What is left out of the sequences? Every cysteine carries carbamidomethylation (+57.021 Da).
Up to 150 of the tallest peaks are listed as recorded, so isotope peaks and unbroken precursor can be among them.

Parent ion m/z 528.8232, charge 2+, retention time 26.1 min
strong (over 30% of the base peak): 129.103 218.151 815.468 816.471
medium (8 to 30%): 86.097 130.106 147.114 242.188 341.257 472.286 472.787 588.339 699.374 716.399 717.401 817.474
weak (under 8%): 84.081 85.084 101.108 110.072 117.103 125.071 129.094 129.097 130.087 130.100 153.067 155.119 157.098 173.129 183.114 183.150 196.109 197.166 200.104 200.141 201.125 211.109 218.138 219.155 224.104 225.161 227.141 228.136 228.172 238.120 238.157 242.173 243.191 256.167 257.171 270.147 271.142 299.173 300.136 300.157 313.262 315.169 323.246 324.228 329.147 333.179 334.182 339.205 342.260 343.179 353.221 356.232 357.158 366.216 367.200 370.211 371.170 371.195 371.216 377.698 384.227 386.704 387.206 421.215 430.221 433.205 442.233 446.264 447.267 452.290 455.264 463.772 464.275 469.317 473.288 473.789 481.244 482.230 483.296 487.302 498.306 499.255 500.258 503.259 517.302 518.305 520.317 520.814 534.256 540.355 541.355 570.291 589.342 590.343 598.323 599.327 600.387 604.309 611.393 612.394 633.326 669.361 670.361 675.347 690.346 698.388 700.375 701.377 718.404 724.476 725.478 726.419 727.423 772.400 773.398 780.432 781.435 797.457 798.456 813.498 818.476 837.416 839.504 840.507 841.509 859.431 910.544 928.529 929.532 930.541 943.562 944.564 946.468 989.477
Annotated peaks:
84.081 immonium K-NH3
85.084 immonium K-NH3 isotope
86.097 immonium L/I
101.108 immonium K
129.103 y1-H2O
130.087 y1-NH3
130.106 y1-H2O isotope
147.114 y1
200.104 internal QA
200.141 y2-H2O
201.125 y2-NH3
218.151 y2
219.155 y2 isotope
225.161 b2-NH3
228.136 internal VQ
228.172 internal KV
242.188 b2
243.191 b2 isotope
256.167 internal AAL
257.171 internal AAL isotope
271.142 internal QAA
299.173 internal VQA
300.157 internal ALD
313.262 a3
315.169 y3-H2O
323.246 b3-H2O
324.228 b3-NH3
333.179 y3
334.182 y3 isotope
341.257 b3
342.260 b3 isotope
356.232 internal KVQ
370.211 internal VQAA
371.195 internal AALD
371.216 internal VQAA isotope
384.227 internal QAAL
446.264 y4
447.267 y4 isotope
452.290 b4-NH3
463.772 y9-NH3++
464.275 y9-NH3++ isotope
469.317 b4
472.286 y9++
472.787 y9++ isotope
473.288 y9++ 2nd isotope
473.789 y9++ 3rd isotope
517.302 y5
518.305 y5 isotope
520.317 p-NH3++
520.814 p-NH3++ isotope
540.355 b5
588.339 y6
589.342 y6 isotope
590.343 y6 2nd isotope
611.393 b6
612.394 b6 isotope
698.388 y7-H2O
699.374 y7-NH3
700.375 y7-NH3 isotope
701.377 y7-NH3 2nd isotope
716.399 y7
717.401 y7 isotope
718.404 y7 2nd isotope
724.476 b7
725.478 b7 isotope
797.457 y8-H2O
798.456 y8-H2O isotope
815.468 y8
816.471 y8 isotope
817.474 y8 2nd isotope
818.476 y8 3rd isotope
839.504 b8
840.507 b8 isotope
841.509 b8 2nd isotope
910.544 b9
943.562 y9
944.564 y9 isotope
Best match: LKVQAALDAK
How sure: near certain
Monoisotopic mass: 1055.6339 Da
Intensity explained: 80%
Bond coverage: 9 of 9
Stretches of unproven order: none

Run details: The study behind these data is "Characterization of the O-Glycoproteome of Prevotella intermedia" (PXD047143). The sample was sourced from Prevotella intermedia ATCC 25611 = DSM 20706. Experimental condition: strain: ATCC 25611. Digestion enzyme: trypsin. The instrument in this experiment was Orbitrap Fusion Lumos.